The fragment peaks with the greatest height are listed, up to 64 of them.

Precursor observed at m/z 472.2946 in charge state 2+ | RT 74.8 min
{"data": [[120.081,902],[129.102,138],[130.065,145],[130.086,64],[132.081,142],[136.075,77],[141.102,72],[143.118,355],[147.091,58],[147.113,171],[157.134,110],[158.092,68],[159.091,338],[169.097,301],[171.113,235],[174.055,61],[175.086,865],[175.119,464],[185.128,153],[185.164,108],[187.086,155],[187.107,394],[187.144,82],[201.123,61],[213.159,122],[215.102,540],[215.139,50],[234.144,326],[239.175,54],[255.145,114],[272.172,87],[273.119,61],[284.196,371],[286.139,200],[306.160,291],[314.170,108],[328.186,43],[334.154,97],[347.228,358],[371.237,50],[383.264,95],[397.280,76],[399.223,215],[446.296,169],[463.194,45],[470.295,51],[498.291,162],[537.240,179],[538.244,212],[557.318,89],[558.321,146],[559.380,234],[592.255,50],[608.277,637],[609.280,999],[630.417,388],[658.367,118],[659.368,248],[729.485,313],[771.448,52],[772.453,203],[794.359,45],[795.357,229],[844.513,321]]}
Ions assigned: 147.113 -> y1 +K, 234.144 -> y2 +S, 185.128 -> b2 +LA, 397.280 -> b4 +LV, 129.102 -> y1-H2O, 130.086 -> y1-NH3, 157.134 -> a2
Assignment: LALVDVVSK (fairly high, 90%)
Intensity explained: 8%
Protein match: 4-coumarate--CoA ligase (AXG93_1513s1030, A0A176W9L3)
Residues: 57-65
Order taken from the database: L1-A2, L3-V4, D5-V7

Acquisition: The sample material stems from Marchantia polymorpha. Enzymatic digestion was performed using trypsin. For these measurements the instrument was Orbitrap Exploris 480 and fragmentation was done by HCD.